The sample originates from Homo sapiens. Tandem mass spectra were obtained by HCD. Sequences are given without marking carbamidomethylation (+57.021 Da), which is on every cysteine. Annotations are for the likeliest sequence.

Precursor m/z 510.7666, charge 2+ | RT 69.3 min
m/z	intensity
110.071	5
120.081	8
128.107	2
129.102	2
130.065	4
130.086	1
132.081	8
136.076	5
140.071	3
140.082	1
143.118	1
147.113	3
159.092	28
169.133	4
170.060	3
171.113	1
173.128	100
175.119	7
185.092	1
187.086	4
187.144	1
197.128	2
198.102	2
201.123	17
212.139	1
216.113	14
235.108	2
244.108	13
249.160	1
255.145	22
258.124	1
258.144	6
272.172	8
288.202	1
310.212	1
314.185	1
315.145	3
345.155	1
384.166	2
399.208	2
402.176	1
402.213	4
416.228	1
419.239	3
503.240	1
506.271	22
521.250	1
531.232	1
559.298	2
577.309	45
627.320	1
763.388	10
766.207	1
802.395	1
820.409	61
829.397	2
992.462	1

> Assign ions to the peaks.
175.119 = y1 +R | 272.172 = y2 +P | 419.239 = y3 +F | 506.271 = y4 +S | 577.309 = y5 +A | 763.388 = y6 +W | 820.409 = y7 +G | 201.123 = b2 +SL | 258.144 = b3 +G | 255.145 = y2-17 | 402.213 = y3-17 | 559.298 = y5-18 | 802.395 = y7-18 | 173.128 = a2 | 143.118 = LG-28 internal | 171.113 = LG internal | 216.113 = GW-28 internal | 235.108 = SF internal | 244.108 = GW internal | 258.124 = WA internal | 315.145 = GWA internal | 345.155 = WAS internal | 402.176 = GWAS internal | 120.081 = F immonium | 159.092 = W immonium

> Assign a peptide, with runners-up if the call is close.
SLGWASFPR
How sure: very strong, 99%

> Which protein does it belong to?
Cytochrome c oxidase subunit 7A1, mitochondrial (COX7A1, P24310), residues 70 to 78.

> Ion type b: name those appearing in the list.
b2 and b3.

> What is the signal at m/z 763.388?
The peak at m/z 763.388 belongs to y6, i.e. the last 6 residues (WASFPR), charge 1+.

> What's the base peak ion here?
m/z 173.128 is due to a2, that is, the first 2 residues (SL), charge 1+, minus CO.